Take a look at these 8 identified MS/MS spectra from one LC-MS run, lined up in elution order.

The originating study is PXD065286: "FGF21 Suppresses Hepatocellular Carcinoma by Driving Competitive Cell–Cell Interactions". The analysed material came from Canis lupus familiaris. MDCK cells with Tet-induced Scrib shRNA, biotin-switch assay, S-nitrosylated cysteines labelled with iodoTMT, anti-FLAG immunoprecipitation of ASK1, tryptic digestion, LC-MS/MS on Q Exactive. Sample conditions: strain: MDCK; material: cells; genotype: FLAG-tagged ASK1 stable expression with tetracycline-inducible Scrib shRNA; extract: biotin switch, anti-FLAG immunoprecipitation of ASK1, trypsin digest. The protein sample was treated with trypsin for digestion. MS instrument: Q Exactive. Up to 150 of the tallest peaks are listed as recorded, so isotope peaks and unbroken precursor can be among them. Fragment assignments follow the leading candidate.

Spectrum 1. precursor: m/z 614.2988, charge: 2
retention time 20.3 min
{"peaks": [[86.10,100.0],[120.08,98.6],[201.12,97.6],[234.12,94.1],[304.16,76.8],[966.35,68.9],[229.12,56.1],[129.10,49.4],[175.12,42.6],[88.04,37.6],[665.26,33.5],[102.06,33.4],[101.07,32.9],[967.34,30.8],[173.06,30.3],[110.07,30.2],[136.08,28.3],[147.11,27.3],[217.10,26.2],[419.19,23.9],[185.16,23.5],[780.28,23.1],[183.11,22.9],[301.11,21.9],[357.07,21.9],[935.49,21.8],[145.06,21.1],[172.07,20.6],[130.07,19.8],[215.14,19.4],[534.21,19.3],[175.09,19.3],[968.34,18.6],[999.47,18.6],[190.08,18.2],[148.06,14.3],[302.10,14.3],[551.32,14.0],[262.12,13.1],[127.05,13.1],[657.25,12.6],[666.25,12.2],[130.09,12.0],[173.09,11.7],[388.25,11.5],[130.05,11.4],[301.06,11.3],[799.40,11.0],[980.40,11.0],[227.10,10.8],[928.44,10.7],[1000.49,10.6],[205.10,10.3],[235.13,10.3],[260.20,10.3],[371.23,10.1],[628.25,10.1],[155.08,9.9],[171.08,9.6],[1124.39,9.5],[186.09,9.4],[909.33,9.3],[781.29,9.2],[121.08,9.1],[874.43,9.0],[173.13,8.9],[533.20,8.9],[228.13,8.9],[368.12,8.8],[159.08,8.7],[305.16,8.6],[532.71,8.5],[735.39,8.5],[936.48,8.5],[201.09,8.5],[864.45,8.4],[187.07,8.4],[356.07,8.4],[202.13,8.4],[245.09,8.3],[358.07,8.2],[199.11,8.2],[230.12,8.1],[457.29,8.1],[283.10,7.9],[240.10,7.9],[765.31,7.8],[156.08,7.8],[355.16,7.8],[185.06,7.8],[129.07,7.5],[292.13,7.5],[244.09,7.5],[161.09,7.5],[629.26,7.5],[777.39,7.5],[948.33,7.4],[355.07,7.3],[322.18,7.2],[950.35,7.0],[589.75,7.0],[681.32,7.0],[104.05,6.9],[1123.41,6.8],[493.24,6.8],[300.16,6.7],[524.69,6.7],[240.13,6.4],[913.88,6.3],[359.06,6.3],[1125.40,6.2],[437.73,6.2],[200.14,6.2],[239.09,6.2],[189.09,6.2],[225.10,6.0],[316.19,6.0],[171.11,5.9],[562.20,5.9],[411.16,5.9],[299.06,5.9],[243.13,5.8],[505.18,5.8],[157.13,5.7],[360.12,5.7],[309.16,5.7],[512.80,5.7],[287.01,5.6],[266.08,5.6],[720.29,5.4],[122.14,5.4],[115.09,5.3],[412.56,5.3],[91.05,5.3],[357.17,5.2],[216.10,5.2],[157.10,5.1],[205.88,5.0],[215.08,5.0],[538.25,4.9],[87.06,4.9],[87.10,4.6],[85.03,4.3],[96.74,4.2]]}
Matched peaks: 86.10 Imm-L/I; 87.10 Imm-L/I isotope; 101.07 Imm-Q; 102.06 Imm-E; 104.05 Imm-M; 129.10 y1-H2O; 130.09 y1-NH3; 136.08 Imm-Y; 147.11 y1; 201.12 a2; 202.13 a2 isotope; 229.12 b2; 230.12 b2 isotope; 260.20 y2; 300.16 b3; 371.23 y3-NH3; 388.25 y3; 551.32 y4; 681.32 y5-NH3; 799.40 y6; 864.45 y7-CH4SO; 928.44 y7; 935.49 y8-CH4SO; 936.48 y8-CH4SO isotope; 999.47 y8
Top candidate: VEAETM(ox)YQIK
ID confidence: 0.99
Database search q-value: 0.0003 | Measured neutral mass: 1226.583 Da
Likely interfering peptide: DGQVINETSQHHDDLE, 3+, precursor 612.94. Ions: 148.06 y1; 173.06 b2; 301.11 b3; 628.25 y5; 765.31 y6; 980.40 y8

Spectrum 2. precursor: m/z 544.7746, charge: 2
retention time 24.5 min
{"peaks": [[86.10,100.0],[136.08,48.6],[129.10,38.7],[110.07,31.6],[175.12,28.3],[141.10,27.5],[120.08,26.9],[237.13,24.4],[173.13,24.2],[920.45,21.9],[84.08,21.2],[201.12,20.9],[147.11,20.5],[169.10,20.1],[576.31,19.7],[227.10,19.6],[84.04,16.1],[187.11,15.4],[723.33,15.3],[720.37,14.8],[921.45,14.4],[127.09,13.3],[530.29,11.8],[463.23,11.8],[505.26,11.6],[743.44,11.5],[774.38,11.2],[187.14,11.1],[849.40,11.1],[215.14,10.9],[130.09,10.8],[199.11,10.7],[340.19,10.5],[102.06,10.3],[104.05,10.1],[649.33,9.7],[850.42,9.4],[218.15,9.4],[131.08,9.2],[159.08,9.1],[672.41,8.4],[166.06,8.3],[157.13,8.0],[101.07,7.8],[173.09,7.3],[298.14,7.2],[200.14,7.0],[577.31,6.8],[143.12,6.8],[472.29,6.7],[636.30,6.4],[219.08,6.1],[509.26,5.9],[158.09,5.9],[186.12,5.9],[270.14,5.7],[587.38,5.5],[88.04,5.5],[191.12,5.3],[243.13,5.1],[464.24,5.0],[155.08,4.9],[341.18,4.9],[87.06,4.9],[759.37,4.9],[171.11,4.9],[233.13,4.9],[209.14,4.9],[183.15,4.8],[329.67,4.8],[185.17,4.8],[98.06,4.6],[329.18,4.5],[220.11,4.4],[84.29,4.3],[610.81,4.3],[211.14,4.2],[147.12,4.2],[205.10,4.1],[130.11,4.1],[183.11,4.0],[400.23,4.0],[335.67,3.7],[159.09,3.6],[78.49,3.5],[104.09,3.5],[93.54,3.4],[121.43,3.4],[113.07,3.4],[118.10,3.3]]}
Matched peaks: 84.04 Imm-E-H2O; 86.10 Imm-L/I; 102.06 Imm-E; 104.05 Imm-M; 141.10 a2; 158.09 y1-NH3; 169.10 b2; 175.12 y1; 298.14 int PAE; 509.26 y9^2+; 649.33 y5; 720.37 y6; 849.40 y7; 920.45 y8; 921.45 y8 isotope
Top candidate: APAEALETMR
ID confidence: 0.99
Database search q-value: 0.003 | Measured neutral mass: 1087.535 Da

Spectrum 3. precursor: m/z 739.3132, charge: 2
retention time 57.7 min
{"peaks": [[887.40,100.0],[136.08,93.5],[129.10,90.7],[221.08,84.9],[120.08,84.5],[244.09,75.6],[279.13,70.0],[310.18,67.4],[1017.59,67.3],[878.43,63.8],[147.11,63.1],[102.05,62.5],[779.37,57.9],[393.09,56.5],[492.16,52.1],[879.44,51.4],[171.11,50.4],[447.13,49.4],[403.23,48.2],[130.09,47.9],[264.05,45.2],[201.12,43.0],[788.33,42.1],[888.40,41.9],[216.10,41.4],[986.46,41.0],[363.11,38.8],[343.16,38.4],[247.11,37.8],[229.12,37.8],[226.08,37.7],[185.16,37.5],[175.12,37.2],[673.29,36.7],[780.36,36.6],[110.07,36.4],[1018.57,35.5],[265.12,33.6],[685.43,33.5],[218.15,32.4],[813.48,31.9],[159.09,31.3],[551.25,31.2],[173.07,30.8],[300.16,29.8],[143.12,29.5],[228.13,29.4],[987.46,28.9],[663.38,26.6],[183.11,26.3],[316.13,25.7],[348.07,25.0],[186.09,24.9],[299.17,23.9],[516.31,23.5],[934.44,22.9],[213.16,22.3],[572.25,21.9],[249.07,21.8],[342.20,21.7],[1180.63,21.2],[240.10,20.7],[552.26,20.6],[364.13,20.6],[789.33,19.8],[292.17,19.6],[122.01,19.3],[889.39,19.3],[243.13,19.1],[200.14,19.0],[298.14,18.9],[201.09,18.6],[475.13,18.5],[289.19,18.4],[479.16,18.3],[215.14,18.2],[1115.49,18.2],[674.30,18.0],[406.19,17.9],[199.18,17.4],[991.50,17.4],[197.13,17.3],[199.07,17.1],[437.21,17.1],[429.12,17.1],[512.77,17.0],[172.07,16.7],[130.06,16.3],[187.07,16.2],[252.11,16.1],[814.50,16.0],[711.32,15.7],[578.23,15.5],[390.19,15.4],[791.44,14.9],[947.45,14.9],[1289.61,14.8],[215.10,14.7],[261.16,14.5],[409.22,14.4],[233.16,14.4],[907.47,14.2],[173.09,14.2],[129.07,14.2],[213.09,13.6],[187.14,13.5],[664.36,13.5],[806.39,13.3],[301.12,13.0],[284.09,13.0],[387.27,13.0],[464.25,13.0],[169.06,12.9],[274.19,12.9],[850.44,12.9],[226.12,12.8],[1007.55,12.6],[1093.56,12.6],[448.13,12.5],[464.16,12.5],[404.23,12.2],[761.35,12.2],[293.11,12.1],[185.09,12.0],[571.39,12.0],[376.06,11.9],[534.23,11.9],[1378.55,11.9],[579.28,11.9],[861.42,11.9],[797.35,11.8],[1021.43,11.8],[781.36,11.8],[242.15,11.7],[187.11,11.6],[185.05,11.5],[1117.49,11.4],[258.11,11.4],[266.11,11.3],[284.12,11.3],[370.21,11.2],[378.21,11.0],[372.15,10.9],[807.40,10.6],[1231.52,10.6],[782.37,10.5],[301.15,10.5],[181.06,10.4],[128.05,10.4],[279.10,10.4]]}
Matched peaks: 102.05 Imm-E; 129.10 y1-H2O; 130.09 y1-NH3; 136.08 Imm-Y; 147.11 y1; 221.08 a2; 249.07 b2; 292.17 y2-H2O; 310.18 y2; 343.16 int NEV; 363.11 b3; 364.13 int TC[+45.9877]L; 393.09 int C[+45.9877]NE; 464.16 a4; 475.13 b4-NH3; 479.16 int DTC[+45.9877]L; 492.16 b4; 572.25 y4; 673.29 y5; 788.33 y6; 887.40 y7; 888.40 y7 isotope; 889.39 y7 2nd isotope; 986.46 y8; 987.46 y8 isotope; 1115.49 y9; 1378.55 y11
Top candidate: VC[+45.9877]NEVVDTC[+45.9877]LYK
ID confidence: 0.90
Measured neutral mass: 1476.612 Da

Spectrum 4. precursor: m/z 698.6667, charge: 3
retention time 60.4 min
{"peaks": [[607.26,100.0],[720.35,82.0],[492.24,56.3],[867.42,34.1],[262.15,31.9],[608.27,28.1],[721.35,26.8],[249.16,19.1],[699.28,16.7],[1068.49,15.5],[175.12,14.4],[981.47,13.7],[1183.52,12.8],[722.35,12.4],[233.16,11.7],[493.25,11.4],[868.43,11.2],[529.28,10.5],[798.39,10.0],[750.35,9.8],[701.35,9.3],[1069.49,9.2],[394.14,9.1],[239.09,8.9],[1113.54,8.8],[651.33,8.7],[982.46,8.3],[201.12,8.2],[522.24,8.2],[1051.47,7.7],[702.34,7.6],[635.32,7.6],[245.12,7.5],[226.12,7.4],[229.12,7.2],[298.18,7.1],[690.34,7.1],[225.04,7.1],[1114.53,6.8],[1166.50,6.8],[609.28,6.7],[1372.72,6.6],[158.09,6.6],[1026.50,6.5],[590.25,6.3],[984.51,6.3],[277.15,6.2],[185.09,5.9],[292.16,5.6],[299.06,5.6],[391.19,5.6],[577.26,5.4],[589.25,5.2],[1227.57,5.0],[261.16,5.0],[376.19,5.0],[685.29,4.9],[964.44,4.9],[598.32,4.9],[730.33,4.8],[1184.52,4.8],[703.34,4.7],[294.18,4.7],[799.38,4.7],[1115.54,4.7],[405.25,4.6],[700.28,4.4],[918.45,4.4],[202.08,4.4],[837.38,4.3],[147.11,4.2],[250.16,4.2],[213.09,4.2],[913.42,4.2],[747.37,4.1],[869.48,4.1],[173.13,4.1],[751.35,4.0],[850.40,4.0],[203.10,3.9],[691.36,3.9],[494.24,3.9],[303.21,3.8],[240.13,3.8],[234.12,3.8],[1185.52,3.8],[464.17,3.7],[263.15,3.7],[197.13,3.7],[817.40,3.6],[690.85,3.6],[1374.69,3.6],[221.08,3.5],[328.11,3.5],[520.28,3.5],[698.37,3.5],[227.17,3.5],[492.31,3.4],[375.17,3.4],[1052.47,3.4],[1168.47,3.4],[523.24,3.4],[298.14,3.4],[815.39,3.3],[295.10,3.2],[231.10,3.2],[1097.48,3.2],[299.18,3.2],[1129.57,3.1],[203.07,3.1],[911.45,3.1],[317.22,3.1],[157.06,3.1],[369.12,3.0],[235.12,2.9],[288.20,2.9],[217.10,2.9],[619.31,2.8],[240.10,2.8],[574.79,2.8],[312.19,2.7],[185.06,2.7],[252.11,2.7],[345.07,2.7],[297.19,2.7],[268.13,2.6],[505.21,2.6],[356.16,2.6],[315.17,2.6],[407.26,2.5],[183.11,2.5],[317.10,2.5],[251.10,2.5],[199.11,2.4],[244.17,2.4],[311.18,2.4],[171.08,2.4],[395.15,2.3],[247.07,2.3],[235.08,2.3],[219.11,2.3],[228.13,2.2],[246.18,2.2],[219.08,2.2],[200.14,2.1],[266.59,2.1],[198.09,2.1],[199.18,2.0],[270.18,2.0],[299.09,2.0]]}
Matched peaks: 158.09 y1-NH3; 175.12 y1; 185.06 int DS-H2O; 201.12 int LD-CO; 202.08 int SN; 203.07 int DS; 203.10 int TE-CO; 213.09 int TE-H2O; 219.08 int DM-CO; 229.12 int LD; 231.10 int TE; 233.16 int FL-CO; 245.12 y2-NH3; 247.07 int DM; 249.16 a2; 250.16 a2 isotope; 261.16 int FL; 262.15 y2; 263.15 y2 isotope; 277.15 b2; 292.16 int YK; 375.17 int KDM; 376.19 int FLD; 391.19 y3; 394.14 int DMF; 405.25 b3; 464.17 int DSNF; 492.24 y4; 493.25 y4 isotope; 494.24 y4 2nd isotope; 520.28 b4; 522.24 int KDMF; 523.24 int KDMF isotope; 589.25 y5-H2O; 607.26 y5; 608.27 y5 isotope; 609.28 y5 2nd isotope; 702.34 y6-H2O; 703.34 y6-H2O isotope; 720.35 y6; 721.35 y6 isotope; 722.35 y6 2nd isotope; 798.39 b6; 850.40 y7-NH3; 867.42 y7; 868.43 y7 isotope; 911.45 b7; 964.44 y8-NH3; 981.47 y8; 982.46 y8 isotope; 1026.50 b8; 1051.47 y9-NH3; 1052.47 y9-NH3 isotope; 1068.49 y9; 1069.49 y9 isotope; 1113.54 b9; 1166.50 y10-NH3; 1183.52 y10; 1184.52 y10 isotope; 1185.52 y10 2nd isotope; 1227.57 b10
Top candidate: IYKDMFLDSNFLDTESR
ID confidence: 0.99
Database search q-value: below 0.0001 | Measured neutral mass: 2092.978 Da

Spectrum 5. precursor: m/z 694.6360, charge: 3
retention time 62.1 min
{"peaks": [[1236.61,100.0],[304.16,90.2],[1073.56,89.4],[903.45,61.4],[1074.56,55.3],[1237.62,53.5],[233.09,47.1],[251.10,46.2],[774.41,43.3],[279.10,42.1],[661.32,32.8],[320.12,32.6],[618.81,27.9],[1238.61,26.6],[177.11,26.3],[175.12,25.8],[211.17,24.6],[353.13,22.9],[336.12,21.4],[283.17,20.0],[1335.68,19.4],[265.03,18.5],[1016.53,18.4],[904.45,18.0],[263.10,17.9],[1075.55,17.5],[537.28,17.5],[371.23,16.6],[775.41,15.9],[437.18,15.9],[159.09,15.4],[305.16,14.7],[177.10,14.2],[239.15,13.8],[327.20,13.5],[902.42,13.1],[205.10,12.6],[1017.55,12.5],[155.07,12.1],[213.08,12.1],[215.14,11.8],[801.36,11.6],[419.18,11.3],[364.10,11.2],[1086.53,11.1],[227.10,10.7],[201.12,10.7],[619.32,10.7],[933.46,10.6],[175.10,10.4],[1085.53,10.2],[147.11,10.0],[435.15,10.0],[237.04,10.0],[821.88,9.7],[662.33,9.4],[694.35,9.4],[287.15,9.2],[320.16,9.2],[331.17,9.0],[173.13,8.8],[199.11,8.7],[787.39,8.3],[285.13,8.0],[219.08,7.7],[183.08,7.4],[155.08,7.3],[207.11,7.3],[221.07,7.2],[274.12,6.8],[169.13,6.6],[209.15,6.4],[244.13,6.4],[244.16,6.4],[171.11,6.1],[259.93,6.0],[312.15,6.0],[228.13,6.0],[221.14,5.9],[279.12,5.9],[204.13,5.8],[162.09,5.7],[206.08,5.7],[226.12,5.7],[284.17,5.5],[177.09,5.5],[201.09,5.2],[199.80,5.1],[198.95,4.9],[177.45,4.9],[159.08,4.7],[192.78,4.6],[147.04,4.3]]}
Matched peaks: 171.11 int GL; 175.12 y1; 177.10 int GF-CO; 205.10 int GF; 228.13 int LN; 237.04 int DC[+45.9877]-CO; 244.13 int KD; 251.10 a2; 263.10 int FD; 265.03 int DC[+45.9877]; 279.10 b2; 304.16 y2; 305.16 y2 isotope; 320.12 int DGF; 320.16 int VYG; 336.12 b3; 364.10 int DC[+45.9877]V; 419.18 y3; 435.15 int DGFD; 537.28 y9^2+; 618.81 y10^2+; 619.32 y10^2+ isotope; 661.32 y5; 662.33 y5 isotope; 774.41 y6; 775.41 y6 isotope; 902.42 y15^2+; 903.45 y7; 904.45 y7 isotope; 1016.53 y8; 1073.56 y9; 1074.56 y9 isotope; 1075.55 y9 2nd isotope; 1236.61 y10; 1237.62 y10 isotope; 1335.68 y11
Top candidate: YDGFDC[+45.9877]VYGLELNKDER
ID confidence: 0.90
Measured neutral mass: 2080.886 Da

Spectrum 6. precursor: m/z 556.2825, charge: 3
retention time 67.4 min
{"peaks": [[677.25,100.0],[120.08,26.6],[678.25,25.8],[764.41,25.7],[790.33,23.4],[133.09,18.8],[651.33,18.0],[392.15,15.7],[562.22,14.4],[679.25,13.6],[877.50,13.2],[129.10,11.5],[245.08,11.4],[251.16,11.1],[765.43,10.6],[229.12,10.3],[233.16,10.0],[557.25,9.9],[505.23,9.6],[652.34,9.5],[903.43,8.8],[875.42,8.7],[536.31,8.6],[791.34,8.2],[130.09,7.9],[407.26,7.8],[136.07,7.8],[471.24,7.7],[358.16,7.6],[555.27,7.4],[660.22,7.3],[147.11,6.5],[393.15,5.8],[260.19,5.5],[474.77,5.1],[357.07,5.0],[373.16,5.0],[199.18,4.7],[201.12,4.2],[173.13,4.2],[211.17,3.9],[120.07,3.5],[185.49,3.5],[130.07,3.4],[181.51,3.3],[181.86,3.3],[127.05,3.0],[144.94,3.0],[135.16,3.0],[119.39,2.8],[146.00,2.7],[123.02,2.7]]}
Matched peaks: 120.08 Imm-F; 129.10 y1-H2O; 130.09 y1-NH3; 147.11 y1; 201.12 int DL-CO; 229.12 int DL; 245.08 int DE; 260.19 y2; 358.16 int IDE; 392.15 int DEF; 393.15 int DEF isotope; 407.26 y3; 471.24 int LIDE; 505.23 int IDEF; 536.31 y4; 562.22 b5; 651.33 y5; 652.34 y5 isotope; 660.22 b6-NH3; 677.25 b6; 678.25 b6 isotope; 679.25 b6 2nd isotope; 764.41 y6; 790.33 b7; 791.34 b7 isotope; 877.50 y7
Top candidate: RAC[+45.9877]ANDLLIDEFLK
ID confidence: 0.90
Measured neutral mass: 1665.826 Da

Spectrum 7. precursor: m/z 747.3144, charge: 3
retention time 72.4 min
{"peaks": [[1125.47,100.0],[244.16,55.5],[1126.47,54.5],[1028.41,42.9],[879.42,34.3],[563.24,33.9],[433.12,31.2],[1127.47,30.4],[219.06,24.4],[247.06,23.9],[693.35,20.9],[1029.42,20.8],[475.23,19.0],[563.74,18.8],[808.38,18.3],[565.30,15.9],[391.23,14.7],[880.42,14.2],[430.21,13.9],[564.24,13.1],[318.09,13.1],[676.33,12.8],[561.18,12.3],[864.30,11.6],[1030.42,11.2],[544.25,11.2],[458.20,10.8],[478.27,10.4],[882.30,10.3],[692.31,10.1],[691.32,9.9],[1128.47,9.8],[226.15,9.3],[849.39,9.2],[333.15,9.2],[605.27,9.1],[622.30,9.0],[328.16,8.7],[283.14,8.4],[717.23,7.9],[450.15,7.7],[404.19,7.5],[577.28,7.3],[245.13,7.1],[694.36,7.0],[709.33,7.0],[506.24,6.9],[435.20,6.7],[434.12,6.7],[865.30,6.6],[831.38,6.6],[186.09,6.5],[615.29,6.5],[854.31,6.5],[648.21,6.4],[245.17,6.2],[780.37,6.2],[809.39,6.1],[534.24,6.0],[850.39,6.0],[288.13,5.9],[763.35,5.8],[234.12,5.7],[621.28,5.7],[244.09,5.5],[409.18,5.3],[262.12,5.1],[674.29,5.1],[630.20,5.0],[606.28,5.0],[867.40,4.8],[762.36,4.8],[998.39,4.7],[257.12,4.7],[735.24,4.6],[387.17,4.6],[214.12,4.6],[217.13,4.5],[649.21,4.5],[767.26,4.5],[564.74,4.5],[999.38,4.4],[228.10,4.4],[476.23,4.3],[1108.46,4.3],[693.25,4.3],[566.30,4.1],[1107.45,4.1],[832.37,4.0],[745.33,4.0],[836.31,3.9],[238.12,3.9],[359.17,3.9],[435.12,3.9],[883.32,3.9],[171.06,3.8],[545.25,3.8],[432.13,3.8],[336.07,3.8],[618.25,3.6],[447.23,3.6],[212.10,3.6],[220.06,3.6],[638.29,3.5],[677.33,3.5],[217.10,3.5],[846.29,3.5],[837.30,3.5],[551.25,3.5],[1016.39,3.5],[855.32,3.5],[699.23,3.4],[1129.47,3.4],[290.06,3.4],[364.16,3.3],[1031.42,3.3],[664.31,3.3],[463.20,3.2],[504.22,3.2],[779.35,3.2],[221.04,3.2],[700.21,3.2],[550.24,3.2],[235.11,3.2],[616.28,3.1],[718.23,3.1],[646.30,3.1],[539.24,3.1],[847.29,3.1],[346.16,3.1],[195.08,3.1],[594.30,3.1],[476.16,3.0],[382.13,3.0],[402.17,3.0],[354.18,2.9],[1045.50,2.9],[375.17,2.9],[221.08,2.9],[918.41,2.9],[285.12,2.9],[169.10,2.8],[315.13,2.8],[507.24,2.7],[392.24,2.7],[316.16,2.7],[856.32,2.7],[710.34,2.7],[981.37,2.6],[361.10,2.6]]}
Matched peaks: 186.09 int AN; 214.12 b3; 217.10 int FS-H2O; 217.13 int FP-CO; 219.06 int PC[+45.9877]-CO; 220.06 int PC[+45.9877]-CO isotope; 221.04 int C[+45.9877]A; 226.15 y2-H2O; 234.12 int NF-CO; 235.11 int FS; 244.09 int DQ; 244.16 y2; 245.13 int FP; 245.17 y2 isotope; 247.06 int PC[+45.9877]; 257.12 int AAN; 262.12 int NF; 315.13 int ADQ; 318.09 int PC[+45.9877]A; 328.16 b4; 333.15 int ANF; 336.07 int C[+45.9877]AD; 391.23 y3; 392.24 y3 isotope; 404.19 int AANF; 409.18 int NFF; 433.12 int PC[+45.9877]AD; 434.12 int PC[+45.9877]AD isotope; 447.23 a5; 458.20 b5-NH3; 475.23 b5; 476.23 b5 isotope; 478.27 y4; 561.18 int PC[+45.9877]ADQ; 563.24 y10^2+; 563.74 y10^2+ isotope; 564.24 y10^2+ 2nd isotope; 564.74 y10^2+ 3rd isotope; 565.30 y5; 566.30 y5 isotope; 594.30 a6; 605.27 b6-NH3; 606.28 b6-NH3 isotope; 622.30 b6; 648.21 int PC[+45.9877]ADQS; 649.21 int PC[+45.9877]ADQS isotope; 676.33 y6-NH3; 677.33 y6-NH3 isotope; 691.32 b7-H2O; 692.31 b7-NH3; 693.35 y6; 694.36 y6 isotope; 709.33 b7; 762.36 b8-H2O; 780.37 b8; 808.38 y7; 809.39 y7 isotope; 849.39 b9-H2O; 850.39 b9-H2O isotope; 867.40 b9; 879.42 y8; 880.42 y8 isotope; 1016.39 b10; 1028.41 y9; 1029.42 y9 isotope; 1030.42 y9 2nd isotope; 1031.42 y9 3rd isotope; 1107.45 y10-H2O; 1108.46 y10-H2O isotope; 1125.47 y10; 1126.47 y10 isotope; 1127.47 y10 2nd isotope; 1128.47 y10 3rd isotope
Top candidate: AAANFFSASC[+45.9877]VPC[+45.9877]ADQSSFPK
ID confidence: 0.90
Measured neutral mass: 2238.921 Da

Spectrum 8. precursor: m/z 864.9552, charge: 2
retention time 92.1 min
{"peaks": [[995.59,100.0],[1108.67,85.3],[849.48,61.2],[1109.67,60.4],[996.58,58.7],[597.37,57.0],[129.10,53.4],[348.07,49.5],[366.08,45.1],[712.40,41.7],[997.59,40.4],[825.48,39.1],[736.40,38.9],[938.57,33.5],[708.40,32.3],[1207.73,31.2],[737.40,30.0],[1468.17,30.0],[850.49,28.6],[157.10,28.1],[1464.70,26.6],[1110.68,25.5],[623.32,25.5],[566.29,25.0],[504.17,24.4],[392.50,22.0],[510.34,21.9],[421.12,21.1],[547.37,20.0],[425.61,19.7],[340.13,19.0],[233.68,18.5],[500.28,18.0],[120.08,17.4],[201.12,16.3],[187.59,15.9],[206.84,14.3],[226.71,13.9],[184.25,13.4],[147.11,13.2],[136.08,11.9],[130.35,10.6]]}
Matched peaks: 129.10 a2; 147.11 y1; 157.10 b2; 201.12 int TV; 340.13 int DSH; 348.07 int C[+45.9877]DT-H2O; 366.08 int C[+45.9877]DT; 421.12 b4; 504.17 b5-H2O; 510.34 y4; 597.37 y5; 712.40 y6; 825.48 y7; 938.57 y8; 995.59 y9; 996.58 y9 isotope; 997.59 y9 2nd isotope; 1108.67 y10; 1207.73 y11
Top candidate: GVC[+45.9877]DTVLGLLDSHLIK
ID confidence: 0.90
Measured neutral mass: 1727.896 Da